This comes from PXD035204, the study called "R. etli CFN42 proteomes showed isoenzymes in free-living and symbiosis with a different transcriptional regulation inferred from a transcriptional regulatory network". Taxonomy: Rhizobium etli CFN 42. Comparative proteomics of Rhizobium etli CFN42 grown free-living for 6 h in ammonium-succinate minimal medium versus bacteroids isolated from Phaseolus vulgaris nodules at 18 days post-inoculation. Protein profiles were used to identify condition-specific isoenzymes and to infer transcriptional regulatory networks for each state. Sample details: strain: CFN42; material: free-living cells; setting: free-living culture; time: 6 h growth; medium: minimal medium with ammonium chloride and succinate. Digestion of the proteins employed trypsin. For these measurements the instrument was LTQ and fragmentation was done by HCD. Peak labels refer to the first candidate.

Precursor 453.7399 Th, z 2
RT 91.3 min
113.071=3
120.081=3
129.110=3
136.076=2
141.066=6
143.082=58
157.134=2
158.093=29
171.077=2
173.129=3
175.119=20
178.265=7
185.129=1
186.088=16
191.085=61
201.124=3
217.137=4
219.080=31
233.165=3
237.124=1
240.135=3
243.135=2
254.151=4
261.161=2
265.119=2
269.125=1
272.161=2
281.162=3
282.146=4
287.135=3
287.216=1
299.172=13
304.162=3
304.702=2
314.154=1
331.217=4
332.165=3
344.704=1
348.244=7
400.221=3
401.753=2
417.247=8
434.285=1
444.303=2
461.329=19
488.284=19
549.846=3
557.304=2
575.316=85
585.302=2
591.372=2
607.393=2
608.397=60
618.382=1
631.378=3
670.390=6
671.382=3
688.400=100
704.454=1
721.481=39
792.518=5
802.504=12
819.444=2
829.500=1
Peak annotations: y6+ (688.400) | y5+ (575.316) | a2+ (191.085) | b2+ (219.080) | y1-NH3+ (158.093) | y1+ (175.119) | y4+ (488.284) | y3+ (417.247) | y6-H2O+ (670.390) | int(LSA-H2O) (254.151) | y2-NH3+ (287.135) | int(LS) (201.124) | b3+ (332.165) | y2+ (304.162) | y3-NH3+ (400.221) | int(LS-CO) (173.129) | int(AL-CO) (157.134) | y5-H2O+ (557.304) | y7+ (819.444) | int(LSA) (272.161) | b6-H2O+ (585.302) | int(LE) (243.135) | b3-H2O+ (314.154) | y6++ (344.704) | int(AL) (185.129)
Peptide: SMLSALER
Match probability: 0.95
Monoisotopic mass: 905.4641 Da
Precursor mass error: +1.3 ppm
Intensity explained: 57%
Cleavages seen: 7 of 7
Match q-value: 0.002
Protein: Protein GrpE (grpE, Q2KD99)
Precursor neutral mass: 905.465 Da